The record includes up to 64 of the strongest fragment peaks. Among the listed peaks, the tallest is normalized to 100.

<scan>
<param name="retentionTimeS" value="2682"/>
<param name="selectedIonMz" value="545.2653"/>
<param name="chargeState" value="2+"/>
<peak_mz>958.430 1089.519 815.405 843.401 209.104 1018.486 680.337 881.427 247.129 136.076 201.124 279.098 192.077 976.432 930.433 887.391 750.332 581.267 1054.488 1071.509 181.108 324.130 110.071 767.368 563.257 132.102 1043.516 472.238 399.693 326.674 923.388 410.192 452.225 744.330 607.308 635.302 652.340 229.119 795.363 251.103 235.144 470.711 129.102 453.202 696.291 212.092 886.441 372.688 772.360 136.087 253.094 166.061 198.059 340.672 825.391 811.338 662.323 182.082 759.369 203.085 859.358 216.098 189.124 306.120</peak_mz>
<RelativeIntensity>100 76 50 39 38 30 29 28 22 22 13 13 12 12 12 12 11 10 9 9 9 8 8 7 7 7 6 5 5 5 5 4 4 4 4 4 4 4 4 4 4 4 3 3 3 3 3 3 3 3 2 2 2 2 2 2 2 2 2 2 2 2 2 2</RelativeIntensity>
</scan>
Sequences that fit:
1) AHDKEVYDI	99%
Chemical formula: C48H72N12O17
Mass error: +2.0 ppm
Explained intensity: 76%
Bond coverage: 8 of 8
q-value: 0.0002
Source protein: DDB1- and CUL4-associated factor 7 (DCAF7, P61962)
Location: 172-180
Neutral mass: 1088.516 Da
Labelled peaks: 110.071 (imm(H)); 132.102 (y1); 136.076 (imm(Y)); 181.108 (a2); 209.104 (b2); 229.119 (y2-H2O); 247.129 (y2); 251.103 (internal YD-CO); 253.094 (internal HD); 279.098 (internal YD); 306.120 (b3-H2O); 324.130 (b3); 340.672 (b6^2); 410.192 (y3); 452.225 (b4); 470.711 (b8-H2O^2); 472.238 (internal DKEV); 563.257 (b5-H2O); 581.267 (b5); 652.340 (a6); 662.323 (b6-H2O); 680.337 (b6); 815.405 (a7); 825.391 (b7-H2O); 843.401 (b7); 881.427 (y7); 930.433 (a8); 958.430 (b8); 1018.486 (y8); 1089.519 (parent)

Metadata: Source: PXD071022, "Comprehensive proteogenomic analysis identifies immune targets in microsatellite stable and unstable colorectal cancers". Organism(s): Homo sapiens. Recorded for this sample: material: primary tumor tissue (colon); clinical group: colorectal adenocarcinoma; extract: HLA class I peptides (W6/32 immunoprecipitation). Data were acquired on peptides that had not been treated with a protease. For these measurements the instrument was Orbitrap Ascend.